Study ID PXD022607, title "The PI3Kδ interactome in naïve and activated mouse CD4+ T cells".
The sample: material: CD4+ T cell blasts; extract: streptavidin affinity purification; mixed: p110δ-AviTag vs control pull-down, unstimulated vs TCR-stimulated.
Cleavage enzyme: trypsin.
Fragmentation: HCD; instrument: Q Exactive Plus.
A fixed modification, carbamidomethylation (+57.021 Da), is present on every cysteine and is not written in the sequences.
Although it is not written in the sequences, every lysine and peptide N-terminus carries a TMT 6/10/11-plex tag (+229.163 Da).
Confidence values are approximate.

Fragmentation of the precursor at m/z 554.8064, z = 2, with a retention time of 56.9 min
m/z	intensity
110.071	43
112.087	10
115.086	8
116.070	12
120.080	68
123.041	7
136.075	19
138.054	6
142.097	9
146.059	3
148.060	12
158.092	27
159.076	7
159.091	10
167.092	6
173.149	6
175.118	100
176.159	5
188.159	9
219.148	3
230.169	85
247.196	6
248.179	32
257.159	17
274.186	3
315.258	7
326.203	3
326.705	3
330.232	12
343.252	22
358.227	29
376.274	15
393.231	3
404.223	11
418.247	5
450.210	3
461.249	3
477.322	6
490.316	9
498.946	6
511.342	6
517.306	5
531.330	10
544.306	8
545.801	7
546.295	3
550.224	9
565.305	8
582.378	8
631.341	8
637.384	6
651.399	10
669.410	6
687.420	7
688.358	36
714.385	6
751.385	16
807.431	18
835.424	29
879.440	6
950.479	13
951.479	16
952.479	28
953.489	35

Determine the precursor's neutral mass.
Computed: 1107.598 Da. Method: (m/z − 1.00728) × 2.

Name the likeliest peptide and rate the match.
QWSGFVR (high)

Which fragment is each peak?
112.087,imm. R-NH3
120.080,imm. F
158.092,y1-NH3+
159.091,imm. W
175.118,y1+
230.169,whole tag
257.159,y2-NH3+
274.186,y2+
330.232,a1+
358.227,b1+
404.223,y3-NH3+
461.249,y4-NH3+
544.306,b2+
545.801,precursor-H2O++
546.295,precursor-NH3++
565.305,y5+
631.341,b3+
688.358,b4+
751.385,y6+
807.431,a5+
835.424,b5+